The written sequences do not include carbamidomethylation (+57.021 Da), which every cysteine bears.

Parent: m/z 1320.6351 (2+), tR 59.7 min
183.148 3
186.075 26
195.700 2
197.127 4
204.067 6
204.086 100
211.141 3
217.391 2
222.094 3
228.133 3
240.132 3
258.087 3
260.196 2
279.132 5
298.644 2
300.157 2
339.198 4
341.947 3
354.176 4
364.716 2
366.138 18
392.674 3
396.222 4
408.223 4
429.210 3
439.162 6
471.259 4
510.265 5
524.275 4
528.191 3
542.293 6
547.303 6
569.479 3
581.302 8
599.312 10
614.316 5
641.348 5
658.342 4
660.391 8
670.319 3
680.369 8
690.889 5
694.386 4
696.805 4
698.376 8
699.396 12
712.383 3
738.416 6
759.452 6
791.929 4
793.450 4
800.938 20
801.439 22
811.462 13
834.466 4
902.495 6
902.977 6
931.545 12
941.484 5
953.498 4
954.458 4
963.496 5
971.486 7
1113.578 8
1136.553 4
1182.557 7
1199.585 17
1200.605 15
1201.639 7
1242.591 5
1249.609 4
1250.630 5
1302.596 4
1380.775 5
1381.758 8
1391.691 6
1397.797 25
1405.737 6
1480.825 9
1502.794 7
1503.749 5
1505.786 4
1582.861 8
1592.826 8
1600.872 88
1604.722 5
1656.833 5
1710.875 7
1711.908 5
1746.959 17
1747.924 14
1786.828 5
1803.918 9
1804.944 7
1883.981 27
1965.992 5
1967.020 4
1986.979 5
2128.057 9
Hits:
1. VPGN(HexNAc3Hex3Fuc1)VTAVLGETLK via the M+1 peak (90%)
Modified residues: an N-glycan of composition HexNAc3Hex3Fuc1 on N4 | Monoisotopic mass: 2638.2471 Da | Explained intensity: 48% | Cleavages seen: 6 of 13 | Protein: Polymeric immunoglobulin receptor (PIGR, P01833) | Protein positions: 466-479 | Protein's organism: Homo sapiens | Order not shown by the fragments: V1-P2, G3-V5, T6-A7, G10-T12, L13-K14
Interpreted peaks: 186.075 is HexNAc-H2O, 197.127 is b2, 204.086 is HexNAc, 260.196 is y2, 300.157 is internal-LGE, 366.138 is HexHexNAc, 528.191 is Hex2HexNAc, 547.303 is y5, 641.348 is y13-NH3++, 660.391 is y6, 699.396 is Y0++, 738.416 is b8, 759.452 is y7, 800.938 is Y1++, 801.439 is Y1++ 13C, 834.466 is b9-NH3, 902.495 is Y2++, 931.545 is y9, 1397.797 is Y0, 1600.872 is Y1, 1746.959 is Y1+Fuc, 1965.992 is Y3, 2128.057 is Y4

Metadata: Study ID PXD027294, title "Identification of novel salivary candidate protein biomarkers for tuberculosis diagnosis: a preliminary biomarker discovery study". Source organism: Homo sapiens. Conditions of this sample: material: saliva. Proteins were subjected to digestion with trypsin. Instrument: Q Exactive; fragmentation: HCD.